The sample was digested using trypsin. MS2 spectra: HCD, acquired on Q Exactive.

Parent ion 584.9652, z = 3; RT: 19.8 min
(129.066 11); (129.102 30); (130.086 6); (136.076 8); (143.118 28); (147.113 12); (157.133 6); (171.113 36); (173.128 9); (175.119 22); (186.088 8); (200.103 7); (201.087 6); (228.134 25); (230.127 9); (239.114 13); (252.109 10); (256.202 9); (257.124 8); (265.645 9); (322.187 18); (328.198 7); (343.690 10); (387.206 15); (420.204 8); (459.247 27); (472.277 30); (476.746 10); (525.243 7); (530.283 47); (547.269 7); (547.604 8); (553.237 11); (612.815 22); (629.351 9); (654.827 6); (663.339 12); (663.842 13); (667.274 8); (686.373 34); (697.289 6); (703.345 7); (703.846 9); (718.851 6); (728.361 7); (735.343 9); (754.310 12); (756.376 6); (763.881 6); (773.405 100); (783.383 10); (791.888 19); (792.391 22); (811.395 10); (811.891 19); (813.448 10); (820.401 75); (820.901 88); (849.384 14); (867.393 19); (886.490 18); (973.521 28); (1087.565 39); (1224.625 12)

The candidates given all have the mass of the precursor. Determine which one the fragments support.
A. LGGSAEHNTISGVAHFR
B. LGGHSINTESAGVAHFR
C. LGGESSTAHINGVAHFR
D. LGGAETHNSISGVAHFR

Answer: D
b and y ions matched: 17 for A, 13 for B, 13 for C and 22 for D.

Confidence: 0.99
Assignments:
175.12  y1
322.19  y2
459.25  y3
230.13  y3++
530.28  y4
265.65  y4++
629.35  y5
686.37  y6
343.69  y6++
773.41  y7
387.21  y7++
886.49  y8
973.52  y9
1087.57  y10
1224.63  y11
612.82  y11++
663.34  y12++
791.89  y15++
820.40  y16++
547.27  y16+++
171.11  b2
228.13  b3
867.39  b9
756.38  y7-NH3
654.83  y12-NH3++
718.85  y13-H2O++
783.38  y15-NH3++
811.40  y16-H2O++
811.89  y16-NH3++
849.38  b9-H2O
143.12  a2
186.09  internal GGA
201.09  internal AE
239.11  internal TH
252.11  internal HN
547.60  y16+++ M+1
663.84  y12++ M+1
792.39  y15++ M+1
820.90  y16++ M+1
Further peaks fit a co-eluting peptide: AGAGVNNIPVEK (2+), giving b2 129.07, y1 147.11, b3 200.10, b4 257.12, y4 472.28, y7 813.45